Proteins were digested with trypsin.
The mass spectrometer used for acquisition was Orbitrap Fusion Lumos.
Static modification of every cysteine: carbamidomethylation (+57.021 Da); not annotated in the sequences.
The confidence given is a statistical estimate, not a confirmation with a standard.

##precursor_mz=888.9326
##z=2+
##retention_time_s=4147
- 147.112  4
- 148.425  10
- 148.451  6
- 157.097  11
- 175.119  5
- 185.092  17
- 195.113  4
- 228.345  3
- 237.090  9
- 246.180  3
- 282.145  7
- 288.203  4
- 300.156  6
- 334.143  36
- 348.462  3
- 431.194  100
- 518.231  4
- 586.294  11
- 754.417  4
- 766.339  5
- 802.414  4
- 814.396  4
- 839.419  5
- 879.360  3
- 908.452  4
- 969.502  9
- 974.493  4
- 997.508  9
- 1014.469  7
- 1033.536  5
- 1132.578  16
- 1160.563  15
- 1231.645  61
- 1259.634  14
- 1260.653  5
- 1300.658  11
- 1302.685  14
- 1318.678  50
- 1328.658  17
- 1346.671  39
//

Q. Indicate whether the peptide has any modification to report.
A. No modification to report.

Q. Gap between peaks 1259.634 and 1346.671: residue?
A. The observed gap, 87.037, agrees with the residue mass of serine (S), 87.032.

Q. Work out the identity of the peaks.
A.
237.090	y_2 +SM
334.143	y_3 +P
431.194	y_4 +P
518.231	y_5 +S
157.097	b_2 +GV
586.294	b_6
997.508	b_11
1160.563	b_12 +Y
1259.634	b_13 +V
1346.671	b_14 +S
814.396	b_17 2+ +PPS
908.452	b_10-H2O
1328.658	b_14-H2O
1132.578	a_12
1231.645	a_13
1318.678	a_14
185.092	int SP
195.113	int PP
282.145	int SPP

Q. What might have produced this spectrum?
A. GVESGRPVGSAYVSPPSM (99%)

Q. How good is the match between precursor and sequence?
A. Calculated m/z 888.9329 implies an error of -0.3 ppm.